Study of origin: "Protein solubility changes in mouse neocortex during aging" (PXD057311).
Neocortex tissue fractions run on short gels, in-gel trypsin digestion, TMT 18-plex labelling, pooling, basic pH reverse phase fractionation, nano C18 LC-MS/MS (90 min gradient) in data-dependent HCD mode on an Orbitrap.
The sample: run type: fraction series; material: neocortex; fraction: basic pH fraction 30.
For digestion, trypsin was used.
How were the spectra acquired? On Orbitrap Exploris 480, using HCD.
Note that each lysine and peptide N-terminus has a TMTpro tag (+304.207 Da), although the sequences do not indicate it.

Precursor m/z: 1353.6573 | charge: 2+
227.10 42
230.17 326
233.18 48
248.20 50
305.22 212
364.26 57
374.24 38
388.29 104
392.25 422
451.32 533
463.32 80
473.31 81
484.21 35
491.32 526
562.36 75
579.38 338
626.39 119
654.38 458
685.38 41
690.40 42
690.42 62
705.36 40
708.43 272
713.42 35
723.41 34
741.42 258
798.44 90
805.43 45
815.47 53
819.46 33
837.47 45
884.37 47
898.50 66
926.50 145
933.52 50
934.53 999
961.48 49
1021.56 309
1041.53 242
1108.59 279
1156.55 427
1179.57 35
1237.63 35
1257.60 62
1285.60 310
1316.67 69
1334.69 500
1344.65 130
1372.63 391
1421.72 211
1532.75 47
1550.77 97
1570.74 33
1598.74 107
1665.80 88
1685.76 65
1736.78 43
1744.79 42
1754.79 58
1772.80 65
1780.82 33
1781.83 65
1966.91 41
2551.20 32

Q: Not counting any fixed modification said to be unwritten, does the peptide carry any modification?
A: No modification to report.

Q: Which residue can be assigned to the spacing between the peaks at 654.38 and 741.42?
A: Gap of 87.04 observed, consistent with residue mass 87.03 for serine (S).

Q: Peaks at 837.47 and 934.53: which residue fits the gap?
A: The gap equals 97.06 and corresponds to proline (P), which has a residue mass of 97.05.

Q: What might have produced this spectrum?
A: SVYSGQDDESPESSPEEQK (99%)

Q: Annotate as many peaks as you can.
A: int(PE) 227.10; cleaved tag 305.22; a1 364.26; b1 392.25; y1 451.32; a2 463.32; b2-18 473.31; int(PEEQ) 484.21; b2 491.32; y2-17 562.36; y2 579.38; a3 626.39; b3 654.38; y3-18 690.42; y3 708.43; a4 713.42; b4-18 723.41; b4 741.42; b5 798.44; y4-18 819.46; y4 837.47; a6 898.50; b6 926.50; y5 934.53; y6 1021.56; b7 1041.53; y7 1108.59; b8 1156.55; y8 1237.63; a9 1257.60; b9 1285.60; y9-18 1316.67; y9 1334.69; precursor-18(2+) 1344.65; b10 1372.63; y10 1421.72; y11-18 1532.75; y11 1550.77; a12 1570.74; b12 1598.74; y12 1665.80; b13 1685.76; a14 1744.79; b14-18 1754.79; b14 1772.80; y13 1780.82; y13 13C 1781.83